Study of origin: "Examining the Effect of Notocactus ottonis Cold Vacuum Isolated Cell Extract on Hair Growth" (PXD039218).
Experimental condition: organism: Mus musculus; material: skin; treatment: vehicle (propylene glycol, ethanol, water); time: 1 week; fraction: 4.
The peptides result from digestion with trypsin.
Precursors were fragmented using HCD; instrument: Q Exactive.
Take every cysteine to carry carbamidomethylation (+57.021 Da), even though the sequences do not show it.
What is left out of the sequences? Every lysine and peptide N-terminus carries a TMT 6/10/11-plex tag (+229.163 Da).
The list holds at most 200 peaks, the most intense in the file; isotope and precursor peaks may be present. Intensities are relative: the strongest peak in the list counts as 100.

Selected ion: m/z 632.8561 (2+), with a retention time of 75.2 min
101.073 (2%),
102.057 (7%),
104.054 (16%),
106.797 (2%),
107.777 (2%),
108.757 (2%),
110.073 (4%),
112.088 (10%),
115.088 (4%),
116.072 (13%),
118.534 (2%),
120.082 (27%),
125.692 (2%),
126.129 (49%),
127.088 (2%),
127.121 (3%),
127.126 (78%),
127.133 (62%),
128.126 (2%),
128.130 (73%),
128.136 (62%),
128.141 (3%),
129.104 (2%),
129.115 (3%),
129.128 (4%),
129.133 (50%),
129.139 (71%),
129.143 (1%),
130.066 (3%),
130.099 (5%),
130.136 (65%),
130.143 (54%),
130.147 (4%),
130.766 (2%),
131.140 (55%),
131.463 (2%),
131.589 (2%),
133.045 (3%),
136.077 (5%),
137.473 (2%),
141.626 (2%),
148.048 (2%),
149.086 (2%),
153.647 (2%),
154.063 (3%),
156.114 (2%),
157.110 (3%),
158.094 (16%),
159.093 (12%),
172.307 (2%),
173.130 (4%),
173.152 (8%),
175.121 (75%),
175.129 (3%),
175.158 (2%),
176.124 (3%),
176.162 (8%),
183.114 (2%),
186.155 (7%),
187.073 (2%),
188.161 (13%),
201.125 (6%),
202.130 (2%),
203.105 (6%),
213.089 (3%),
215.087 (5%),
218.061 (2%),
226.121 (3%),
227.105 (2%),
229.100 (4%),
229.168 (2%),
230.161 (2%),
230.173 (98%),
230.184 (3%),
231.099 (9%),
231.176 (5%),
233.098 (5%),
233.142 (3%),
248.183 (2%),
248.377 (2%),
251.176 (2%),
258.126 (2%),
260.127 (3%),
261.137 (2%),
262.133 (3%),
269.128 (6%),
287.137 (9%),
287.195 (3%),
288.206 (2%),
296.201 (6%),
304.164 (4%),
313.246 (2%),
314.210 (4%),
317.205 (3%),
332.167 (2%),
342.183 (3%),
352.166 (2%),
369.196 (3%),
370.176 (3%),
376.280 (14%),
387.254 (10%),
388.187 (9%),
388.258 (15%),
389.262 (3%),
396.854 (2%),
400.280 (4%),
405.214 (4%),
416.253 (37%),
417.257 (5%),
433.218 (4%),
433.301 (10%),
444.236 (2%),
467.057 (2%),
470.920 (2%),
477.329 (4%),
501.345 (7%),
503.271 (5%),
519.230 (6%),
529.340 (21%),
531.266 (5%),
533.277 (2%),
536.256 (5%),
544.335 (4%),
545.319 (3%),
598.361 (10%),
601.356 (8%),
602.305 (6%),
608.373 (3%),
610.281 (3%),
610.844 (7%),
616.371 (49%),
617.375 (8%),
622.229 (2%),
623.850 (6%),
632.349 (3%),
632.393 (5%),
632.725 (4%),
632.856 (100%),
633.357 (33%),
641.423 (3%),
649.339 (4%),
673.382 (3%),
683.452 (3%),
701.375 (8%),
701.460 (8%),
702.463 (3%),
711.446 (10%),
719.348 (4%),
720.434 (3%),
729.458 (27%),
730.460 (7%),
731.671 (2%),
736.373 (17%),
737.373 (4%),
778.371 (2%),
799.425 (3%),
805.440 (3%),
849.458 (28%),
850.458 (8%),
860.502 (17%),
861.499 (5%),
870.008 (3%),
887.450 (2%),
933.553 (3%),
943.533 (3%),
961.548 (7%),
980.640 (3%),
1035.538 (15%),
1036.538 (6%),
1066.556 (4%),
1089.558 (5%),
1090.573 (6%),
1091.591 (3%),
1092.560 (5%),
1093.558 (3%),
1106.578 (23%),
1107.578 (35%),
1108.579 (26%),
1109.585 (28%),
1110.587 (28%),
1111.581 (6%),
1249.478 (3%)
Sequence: WISIMTER (prob. 99%)
Molecular formula: C54[13C]4H94N13[15N]O15S | Error: +10.1 ppm | Matched intensity: 72% | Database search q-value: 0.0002 | Measured neutral mass: 1263.698 Da | Order taken from the database: none
Peak assignments: imm. E at 102.057, imm. M at 104.054, imm. R-NH3 at 112.088, reporter at 126.129, reporter at 127.121, reporter at 127.126, reporter at 127.133, reporter at 128.126, reporter at 128.130, reporter at 128.136, reporter at 128.141, imm. R at 129.115, reporter at 129.128, reporter at 129.133, reporter at 129.139, reporter at 129.143, reporter at 130.136, reporter at 130.143, reporter at 130.147, reporter at 131.140, y1-H2O at 157.110, y1-NH3 at 158.094, imm. W at 159.093, int. IS-CO at 173.130, y1 at 175.121, y1 13C at 176.124, int. IS-H2O at 183.114, int. IS at 201.125, int. IS 13C at 202.130, int. TE-CO at 203.105, int. TE-H2O at 213.089, int. MT-H2O at 215.087, whole tag at 230.173, int. TE at 231.099, whole tag 13C at 231.176, int. MT at 233.098, y2-NH3 at 287.137, int. ISI-H2O at 296.201, y2 at 304.164, int. ISI at 314.210, int. SIM at 332.167, y3-NH3 at 388.187, a1 at 388.258, a1 13C at 389.262, y3 at 405.214, b1 at 416.253, b1 13C at 417.257, int. SIMT at 433.218, a2 at 501.345, y4-NH3 at 519.230, b2 at 529.340, y4 at 536.256, b3-H2O at 598.361, b3 at 616.371, b3 13C at 617.375, parent-H2O^2 at 623.850, parent^2 at 632.856, parent^2 13C at 633.357, y5 at 649.339, a4 at 701.460, a4 13C at 702.463, b4-H2O at 711.446, y6-NH3 at 719.348, b4 at 729.458, b4 13C at 730.460, y6 at 736.373, y6 13C at 737.373, y7 at 849.458, y7 13C at 850.458, b5 at 860.502, b5 13C at 861.499, a6 at 933.553, b6-H2O at 943.533, b6 at 961.548
Likely co-fragmented peptide: DGEAVWFGCDVGK [z=3] - y1 at 376.280, y2 at 433.301, b3 at 531.266, b4 at 602.305, b5 at 701.375, b6 at 887.450